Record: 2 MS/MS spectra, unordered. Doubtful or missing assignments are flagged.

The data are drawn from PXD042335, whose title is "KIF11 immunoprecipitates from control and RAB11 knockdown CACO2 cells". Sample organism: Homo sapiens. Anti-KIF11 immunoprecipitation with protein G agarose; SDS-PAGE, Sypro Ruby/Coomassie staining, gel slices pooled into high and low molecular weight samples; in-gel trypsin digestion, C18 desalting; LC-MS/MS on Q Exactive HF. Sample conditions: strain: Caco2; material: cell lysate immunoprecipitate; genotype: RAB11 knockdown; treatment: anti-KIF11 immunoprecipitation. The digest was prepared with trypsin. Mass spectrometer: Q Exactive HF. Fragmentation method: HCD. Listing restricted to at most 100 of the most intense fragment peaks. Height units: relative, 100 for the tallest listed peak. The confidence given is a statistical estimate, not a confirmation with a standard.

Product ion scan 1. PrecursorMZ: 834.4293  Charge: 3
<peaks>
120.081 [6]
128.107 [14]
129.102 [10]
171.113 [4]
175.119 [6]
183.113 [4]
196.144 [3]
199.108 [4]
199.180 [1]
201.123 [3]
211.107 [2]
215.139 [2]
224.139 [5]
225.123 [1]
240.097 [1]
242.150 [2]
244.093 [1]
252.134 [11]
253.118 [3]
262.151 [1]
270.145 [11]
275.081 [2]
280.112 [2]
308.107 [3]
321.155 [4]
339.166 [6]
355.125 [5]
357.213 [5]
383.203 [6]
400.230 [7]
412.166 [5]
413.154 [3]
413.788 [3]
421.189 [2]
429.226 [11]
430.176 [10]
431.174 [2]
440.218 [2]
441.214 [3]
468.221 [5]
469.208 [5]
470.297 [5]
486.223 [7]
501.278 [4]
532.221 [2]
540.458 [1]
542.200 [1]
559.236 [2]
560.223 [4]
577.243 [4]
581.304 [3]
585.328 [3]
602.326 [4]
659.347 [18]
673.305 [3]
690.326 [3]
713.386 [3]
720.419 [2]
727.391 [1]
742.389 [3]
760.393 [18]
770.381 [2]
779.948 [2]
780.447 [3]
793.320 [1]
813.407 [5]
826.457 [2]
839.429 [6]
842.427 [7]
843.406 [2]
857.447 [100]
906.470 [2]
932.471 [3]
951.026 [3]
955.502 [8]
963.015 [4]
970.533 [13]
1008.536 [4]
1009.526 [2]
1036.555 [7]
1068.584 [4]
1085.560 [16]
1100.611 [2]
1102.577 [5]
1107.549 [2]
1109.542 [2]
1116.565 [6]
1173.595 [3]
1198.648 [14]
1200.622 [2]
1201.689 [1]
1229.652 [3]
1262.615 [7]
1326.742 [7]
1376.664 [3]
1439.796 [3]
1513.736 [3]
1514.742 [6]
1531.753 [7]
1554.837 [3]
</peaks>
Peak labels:
120.081,imm. F
128.107,a1
171.113,internal PT-CO
175.119,y1
199.108,internal PT
242.150,a2
244.093,internal QD
252.134,b2-H2O
253.118,b2-NH3
270.145,b2
275.081,internal NC(cam)
280.112,internal C(cam)F-CO
308.107,internal C(cam)F
357.213,internal DLK
383.203,y3-NH3
400.230,y3
412.166,b3-H2O
413.154,b3-NH3
421.189,internal C(cam)FL
429.226,y8++
430.176,b3
470.297,internal DLKL
501.278,y4
559.236,b4-H2O
560.223,b4-NH3
577.243,b4
602.326,y5
659.347,y6
673.305,b5-NH3
690.326,b5
720.419,y13++
742.389,y7-H2O
760.393,y7
839.429,y8-H2O
857.447,y8
906.470,y16++
963.015,y17++
970.533,y9
1036.555,y18++
1085.560,y10
1107.549,y19-H2O++
1116.565,y19++
1173.595,y20++
1198.648,y11
1326.742,y12
1513.736,b12-H2O
1531.753,b12
1554.837,y14
Sequence: (ac)-LNC(cam)FLEQDLKLDIPTGTTPQR (65%)

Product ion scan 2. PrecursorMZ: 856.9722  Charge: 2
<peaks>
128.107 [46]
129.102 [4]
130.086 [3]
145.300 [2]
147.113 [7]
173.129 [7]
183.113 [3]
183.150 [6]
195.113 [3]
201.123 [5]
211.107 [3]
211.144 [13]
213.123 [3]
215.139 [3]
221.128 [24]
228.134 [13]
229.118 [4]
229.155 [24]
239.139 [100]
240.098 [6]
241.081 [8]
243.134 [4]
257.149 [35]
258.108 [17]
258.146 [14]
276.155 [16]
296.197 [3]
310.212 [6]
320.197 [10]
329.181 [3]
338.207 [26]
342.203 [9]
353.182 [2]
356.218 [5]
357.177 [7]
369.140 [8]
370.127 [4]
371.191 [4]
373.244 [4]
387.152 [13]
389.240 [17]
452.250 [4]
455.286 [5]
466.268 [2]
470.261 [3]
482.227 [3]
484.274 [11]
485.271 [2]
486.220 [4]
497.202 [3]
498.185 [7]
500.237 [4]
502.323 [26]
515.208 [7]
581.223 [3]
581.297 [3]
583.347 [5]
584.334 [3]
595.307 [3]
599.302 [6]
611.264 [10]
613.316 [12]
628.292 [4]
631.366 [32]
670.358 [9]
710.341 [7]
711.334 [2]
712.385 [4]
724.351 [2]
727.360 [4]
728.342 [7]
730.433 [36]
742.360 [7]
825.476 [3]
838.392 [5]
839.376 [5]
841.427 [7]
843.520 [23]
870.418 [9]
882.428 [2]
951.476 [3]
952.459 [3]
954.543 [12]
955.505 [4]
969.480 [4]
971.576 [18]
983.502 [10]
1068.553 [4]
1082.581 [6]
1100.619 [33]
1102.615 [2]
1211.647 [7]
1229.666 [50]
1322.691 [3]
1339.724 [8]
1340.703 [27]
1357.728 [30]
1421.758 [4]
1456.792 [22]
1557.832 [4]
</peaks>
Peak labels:
128.107,a1
129.102,y1-H2O
130.086,y1-NH3
147.113,y1
173.129,internal TV-CO
183.113,internal TV-H2O
201.123,internal TV
211.107,internal VE-H2O
215.139,internal EL-CO
228.134,internal VQ
229.118,internal VE
229.155,a2
239.139,b2-H2O
240.098,internal QE-H2O
243.134,internal EL
257.149,b2
258.108,internal QE
258.146,y2-H2O
276.155,y2
329.181,internal TVQ
338.207,b3-H2O
342.203,internal IVE
353.182,internal EQI-H2O
356.218,b3
357.177,internal VQE
369.140,internal QEE-H2O
371.191,internal EQI
387.152,internal QEE
389.240,y3
455.286,internal IVEL
466.268,b4-H2O
470.261,internal EQIV
484.274,b4
486.220,internal VQEE
500.237,internal EEQI
502.323,y4
515.208,internal QEEQ
595.307,b5-H2O
613.316,b5
631.366,y5
670.358,y11-H2O++
724.351,b6-H2O
730.433,y6
742.360,b6
843.520,y7
870.418,b7
954.543,y8-NH3
955.505,a8
971.576,y8
983.502,b8
1082.581,b9
1100.619,y9
1211.647,y10-H2O
1229.666,y10
1340.703,y11-NH3
1357.728,y11
1456.792,y12
1557.832,y13
Sequence: (ac)-LTVQEEQIVELIEK (85%)